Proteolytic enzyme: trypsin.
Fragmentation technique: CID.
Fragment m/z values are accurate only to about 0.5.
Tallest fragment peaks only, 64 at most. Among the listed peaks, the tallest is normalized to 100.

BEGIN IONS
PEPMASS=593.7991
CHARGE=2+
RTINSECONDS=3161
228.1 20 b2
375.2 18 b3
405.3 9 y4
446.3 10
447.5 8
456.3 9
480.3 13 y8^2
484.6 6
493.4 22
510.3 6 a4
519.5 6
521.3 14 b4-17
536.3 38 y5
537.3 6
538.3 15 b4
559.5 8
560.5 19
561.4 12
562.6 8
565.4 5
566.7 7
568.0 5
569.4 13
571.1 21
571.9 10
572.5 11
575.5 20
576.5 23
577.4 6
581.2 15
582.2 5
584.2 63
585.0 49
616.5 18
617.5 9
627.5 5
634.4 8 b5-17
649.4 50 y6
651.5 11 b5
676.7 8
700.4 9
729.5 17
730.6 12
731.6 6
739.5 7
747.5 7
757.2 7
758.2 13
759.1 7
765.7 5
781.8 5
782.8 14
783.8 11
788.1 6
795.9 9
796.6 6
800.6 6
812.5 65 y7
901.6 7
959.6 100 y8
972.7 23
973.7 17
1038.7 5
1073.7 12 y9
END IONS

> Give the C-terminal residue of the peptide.
Lysine, i.e. K.

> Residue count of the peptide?
It contains 10 residues.

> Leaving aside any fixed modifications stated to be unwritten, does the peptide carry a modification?
None to report.

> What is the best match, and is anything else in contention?
INFYIMNGSK
Chance of being right: 0.99

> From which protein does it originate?
Pyruvate:ferredoxin oxidoreductase (SAMN02745229_01393, A0A1M5XY24, Butyrivibrio fibrisolvens), residues 534 to 543.

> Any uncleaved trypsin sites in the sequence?
None were missed.

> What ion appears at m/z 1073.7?
What appears at m/z 1073.7 is y9, namely the last 9 residues (NFYIMNGSK), charge 1+.

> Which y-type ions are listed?
y4, y5, y6, y7, y8 and y9.